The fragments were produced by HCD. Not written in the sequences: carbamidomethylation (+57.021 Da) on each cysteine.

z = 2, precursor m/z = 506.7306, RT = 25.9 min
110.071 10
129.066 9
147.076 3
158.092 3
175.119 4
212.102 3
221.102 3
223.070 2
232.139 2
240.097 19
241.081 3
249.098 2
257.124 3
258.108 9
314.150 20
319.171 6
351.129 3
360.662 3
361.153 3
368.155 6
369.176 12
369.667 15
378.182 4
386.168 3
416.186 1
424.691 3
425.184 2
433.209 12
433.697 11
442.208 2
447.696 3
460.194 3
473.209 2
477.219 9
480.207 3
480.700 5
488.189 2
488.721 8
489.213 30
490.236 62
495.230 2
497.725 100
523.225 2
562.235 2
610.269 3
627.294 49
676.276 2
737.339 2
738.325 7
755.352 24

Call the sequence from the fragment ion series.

Precursor record: m/z 506.7306 | charge 2+ | neutral mass 1011.447 Da.

y series (read from the C-terminus; start 19.018, water plus a proton):
y1 175.119: +156.101 = R
y2 232.139: +57.020 = G
y3 319.171: +87.032 = S
y4 433.209: +114.038 = N
y5 490.236: +57.027 = G
y6 627.294: +137.058 = H
y7 755.352: +128.058 = Q
Delta (MH+ - last y): 257.10 = a mass that would fit A + W, or C(+57.02) + P, or E + Q

b series read N-terminus first; origin at a proton (1.007):
b2 258.108: +257.101 = a mass that would fit A + W, or C(+57.02) + P, or E + Q
b3 386.168: +128.060 = Q
b4 523.225: +137.057 = H

These steps get as far as [257.101 Da]QHGNSGR, leaving the gaps open.

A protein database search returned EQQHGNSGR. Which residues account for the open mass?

Gap 257.101 -> EQ (257.101)
Its calculated mass is 1011.448 Da, and the precursor gives 1011.447.

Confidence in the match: very high
Assigned peaks: 110.071: Imm-H, 158.092: y1-NH3, 175.119: y1, 232.139: y2, 240.097: b2-H2O, 241.081: b2-NH3, 257.124: internal-QQ, 258.108: b2, 314.150: y6 2+, 319.171: y3, 368.155: b3-H2O, 369.176: y7-H2O 2+, 369.667: y7-NH3 2+, 378.182: y7 2+, 386.168: b3, 416.186: y4-NH3, 433.209: y4, 433.697: y8-NH3 2+, 442.208: y8 2+, 473.209: y5-NH3, 490.236: y5, 495.230: a4, 497.725: precursor-H2O 2+, 523.225: b4, 562.235: b5-H2O, 610.269: y6-NH3, 627.294: y6, 676.276: b6-H2O, 737.339: y7-H2O, 738.325: y7-NH3, 755.352: y7